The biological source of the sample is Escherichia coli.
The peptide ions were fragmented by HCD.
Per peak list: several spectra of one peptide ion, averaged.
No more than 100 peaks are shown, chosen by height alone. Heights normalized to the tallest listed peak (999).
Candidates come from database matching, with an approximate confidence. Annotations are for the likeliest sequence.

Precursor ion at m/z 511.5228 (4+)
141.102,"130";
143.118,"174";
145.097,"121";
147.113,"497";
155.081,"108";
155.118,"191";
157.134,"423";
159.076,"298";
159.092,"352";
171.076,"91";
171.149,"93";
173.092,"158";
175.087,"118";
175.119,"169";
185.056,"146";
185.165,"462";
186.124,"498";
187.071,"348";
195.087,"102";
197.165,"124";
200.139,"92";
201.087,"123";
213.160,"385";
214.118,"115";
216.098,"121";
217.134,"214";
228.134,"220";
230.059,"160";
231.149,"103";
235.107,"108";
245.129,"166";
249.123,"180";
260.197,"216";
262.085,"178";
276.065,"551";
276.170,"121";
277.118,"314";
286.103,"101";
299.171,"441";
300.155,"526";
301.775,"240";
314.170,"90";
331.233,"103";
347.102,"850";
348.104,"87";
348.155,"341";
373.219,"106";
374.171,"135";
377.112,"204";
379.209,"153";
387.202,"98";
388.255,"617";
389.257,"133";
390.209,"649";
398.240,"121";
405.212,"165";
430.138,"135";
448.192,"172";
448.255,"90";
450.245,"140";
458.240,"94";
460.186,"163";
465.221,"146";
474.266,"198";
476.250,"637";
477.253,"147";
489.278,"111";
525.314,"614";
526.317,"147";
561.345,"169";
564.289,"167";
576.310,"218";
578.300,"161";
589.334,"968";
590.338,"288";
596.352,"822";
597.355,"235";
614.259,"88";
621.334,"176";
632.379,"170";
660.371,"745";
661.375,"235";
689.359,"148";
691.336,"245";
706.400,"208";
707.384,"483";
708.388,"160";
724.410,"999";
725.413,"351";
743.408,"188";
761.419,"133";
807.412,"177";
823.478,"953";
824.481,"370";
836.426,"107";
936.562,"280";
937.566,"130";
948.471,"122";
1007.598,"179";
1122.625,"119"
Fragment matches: y1 = 147.113, y2 = 260.197, y3 = 331.233, y4 = 388.255, y5 = 525.314, y6 = 596.352, y7 = 724.410, y8 = 823.478, y9 = 936.562, y10 = 1007.598, y11 = 1122.625, b2 = 276.170, b3 = 405.212, b4 = 476.250, b5 = 589.334, b6 = 660.371, b7 = 761.419, y7-NH3 = 707.384, b3-H2O = 387.202, b4-H2O = 458.240, b7-H2O = 743.408, a4 = 448.255, a5 = 561.345, a6 = 632.379, internal-AT-CO = 145.097, internal-AT-H2O = 155.081, internal-DA-CO = 159.076, internal-AT = 173.092, internal-LV-CO = 185.165, internal-DA = 187.071, internal-HG = 195.087, internal-VQ-CO = 200.139, internal-EA = 201.087, internal-LV = 213.160, internal-VQ = 228.134, internal-FE-CO = 249.123, internal-TC[+57.0215] = 262.085, internal-C[+57.0215]D = 276.065, internal-FE = 277.118, internal-VQA = 299.171, internal-DAL = 300.155, internal-EAL = 314.170, internal-C[+57.0215]DA = 347.102, internal-FEA = 348.155, internal-TC[+57.0215]D = 377.112, internal-HGAL = 379.209, internal-C[+57.0215]DAL = 460.186, internal-C[+57.0215]DA isotope = 348.104, y4 isotope = 389.257, b4 isotope = 477.253, y5 isotope = 526.317, b5 isotope = 590.338, y6 isotope = 597.355, b6 isotope = 661.375, y7-NH3 isotope = 708.388, y7 isotope = 725.413, y8 isotope = 824.481, y9 isotope = 937.566
Putative peptide: KFEALATC[+57.0215]DALVQAHGALK
Match confidence: 0.99
Other contenders: n/a
Modifications: carbamidomethylation on C8
Calculated monoisotopic mass: 2042.0619 Da
Share of listed intensity explained: 71%
Backbone bonds with an ion: 17 of 18
Species: Escherichia coli
Stretches of unproven order: K1-F2